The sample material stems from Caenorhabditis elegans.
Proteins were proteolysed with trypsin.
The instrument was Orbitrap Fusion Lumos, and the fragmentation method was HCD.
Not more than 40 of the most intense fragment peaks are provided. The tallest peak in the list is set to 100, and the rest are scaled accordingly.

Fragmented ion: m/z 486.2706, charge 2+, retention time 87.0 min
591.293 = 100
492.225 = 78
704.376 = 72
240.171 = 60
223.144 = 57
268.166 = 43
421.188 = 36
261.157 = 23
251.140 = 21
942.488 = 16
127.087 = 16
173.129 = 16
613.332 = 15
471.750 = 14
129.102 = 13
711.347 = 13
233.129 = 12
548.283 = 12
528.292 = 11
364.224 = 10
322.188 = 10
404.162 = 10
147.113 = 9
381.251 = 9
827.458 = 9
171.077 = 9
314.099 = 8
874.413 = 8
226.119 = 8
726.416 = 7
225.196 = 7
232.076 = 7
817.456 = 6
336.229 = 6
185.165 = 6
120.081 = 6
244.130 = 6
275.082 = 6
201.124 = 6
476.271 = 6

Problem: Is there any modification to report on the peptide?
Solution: Yes. Modification(s): an acetaldehyde adduct on the N-terminus and carbamidomethylation on C6.

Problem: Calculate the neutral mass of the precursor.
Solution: 970.527 Da, where the mass equals 2 times (m/z − 1.00728).

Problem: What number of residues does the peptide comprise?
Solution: It contains 8 residues.

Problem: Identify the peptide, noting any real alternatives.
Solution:
#1 (+26.02)-QLIVAC(+57.02)NK (85%)
#2 other (15%)

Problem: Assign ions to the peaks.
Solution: y5 = 591.293, y4 = 492.225, y6 = 704.376, a2 = 240.171, b2 = 268.166, y3 = 421.188, y2 = 261.157, b2-NH3 = 251.140, a1 = 127.087, y1-H2O = 129.102, b3-NH3 = 364.224, y3-NH3 = 404.162, y1 = 147.113, b3 = 381.251, internal AC(+57.02) = 232.076, y7 = 817.456, y2-NH3 = 244.130, internal C(+57.02)N = 275.082

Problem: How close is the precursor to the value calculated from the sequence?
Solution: Compared with the calculated m/z (486.2708), the error amounts to -0.3 ppm.

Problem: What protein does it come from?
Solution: Elongation factor 1-alpha (eef-1A.1, P53013), residues 147 to 154.

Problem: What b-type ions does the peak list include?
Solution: b2 and b3.

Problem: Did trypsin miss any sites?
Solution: The peptide contains none.